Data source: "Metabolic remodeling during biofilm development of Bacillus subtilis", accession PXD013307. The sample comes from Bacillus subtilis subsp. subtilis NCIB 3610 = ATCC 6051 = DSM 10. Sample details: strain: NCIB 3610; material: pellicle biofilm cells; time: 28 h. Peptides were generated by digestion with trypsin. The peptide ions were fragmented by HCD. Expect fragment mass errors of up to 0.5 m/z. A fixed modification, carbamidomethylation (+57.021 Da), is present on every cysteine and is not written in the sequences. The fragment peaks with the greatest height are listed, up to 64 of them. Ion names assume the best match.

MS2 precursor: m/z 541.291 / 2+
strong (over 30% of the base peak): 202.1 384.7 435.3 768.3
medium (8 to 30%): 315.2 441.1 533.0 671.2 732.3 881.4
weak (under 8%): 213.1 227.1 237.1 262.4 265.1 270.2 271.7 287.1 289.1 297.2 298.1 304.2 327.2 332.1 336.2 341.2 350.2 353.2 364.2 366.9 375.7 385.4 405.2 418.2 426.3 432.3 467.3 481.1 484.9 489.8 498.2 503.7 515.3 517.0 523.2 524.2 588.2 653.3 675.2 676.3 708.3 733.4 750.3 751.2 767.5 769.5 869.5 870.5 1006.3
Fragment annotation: 289.1 y2 | 675.2 y6 | 732.3 y7 | 869.5 y8 | 435.3 y8++ | 484.9 y9++ | 350.2 b3 | 533.0 precursor-NH3++ | 676.3 y6 13C | 733.4 y7 13C | 870.5 y8 13C
Peptide candidates: {"IVHGSAVENR": "very strong, 99%"}
PTMs: none | Molecular formula: C45H76N16O15 | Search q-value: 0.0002 | From protein: Trifunctional nucleotide phosphoesterase protein YfkN (yfkN, O34313) | Observed mass: 1080.567 Da | Order taken from the database: S5-E8, N9-R10